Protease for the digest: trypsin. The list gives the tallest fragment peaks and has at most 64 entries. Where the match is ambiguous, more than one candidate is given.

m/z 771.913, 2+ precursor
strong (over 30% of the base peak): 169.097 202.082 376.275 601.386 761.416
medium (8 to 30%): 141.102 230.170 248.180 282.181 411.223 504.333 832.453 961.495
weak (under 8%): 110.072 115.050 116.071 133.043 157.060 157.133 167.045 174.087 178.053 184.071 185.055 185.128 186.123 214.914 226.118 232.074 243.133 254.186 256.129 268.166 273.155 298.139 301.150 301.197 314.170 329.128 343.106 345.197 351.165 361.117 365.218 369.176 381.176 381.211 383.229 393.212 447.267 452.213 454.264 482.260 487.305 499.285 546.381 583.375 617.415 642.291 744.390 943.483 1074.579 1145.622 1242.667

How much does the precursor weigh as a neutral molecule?
From (m/z − 1.00728) × 2 we get 1541.811 Da.

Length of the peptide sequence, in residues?
Its length is 12 residues.

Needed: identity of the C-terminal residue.
K (lysine).

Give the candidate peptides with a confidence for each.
{"SNVPALEAC(cam)PQK(tmt)": "99%"}

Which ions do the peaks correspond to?
133.04 -> C(cam) immonium, 141.10 -> internal-PA-CO, 157.13 -> internal-AL-CO, 169.10 -> internal-PA, 174.09 -> a2, 184.07 -> b2-H2O, 185.06 -> b2-NH3, 185.13 -> internal-AL, 202.08 -> b2, 226.12 -> internal-PQ, 230.17 -> tag ion, 232.07 -> internal-AC(cam), 243.13 -> internal-LE, 268.17 -> internal-VPA, 273.16 -> a3, 282.18 -> internal-PAL, 301.15 -> b3, 314.17 -> internal-ALE, 329.13 -> internal-AC(cam)P, 343.11 -> internal-EAC(cam)-H2O, 361.12 -> internal-EAC(cam), 376.28 -> y1, 381.18 -> b4-NH3, 411.22 -> internal-PALE, 452.21 -> b5-NH3, 482.26 -> internal-PALEA, 487.31 -> y2-NH3, 504.33 -> y2, 583.38 -> y3-H2O, 601.39 -> y3, 642.29 -> internal-PALEAC(cam), 744.39 -> y4-NH3, 761.42 -> y4, 832.45 -> y5, 943.48 -> y6-H2O, 961.50 -> y6, 1074.58 -> y7, 1145.62 -> y8, 1242.67 -> y9

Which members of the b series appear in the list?
b2 and b3.

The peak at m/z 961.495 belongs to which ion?
The annotation at m/z 961.495 is y6, which stands for the last 6 residues (EACPQK), charge 1+.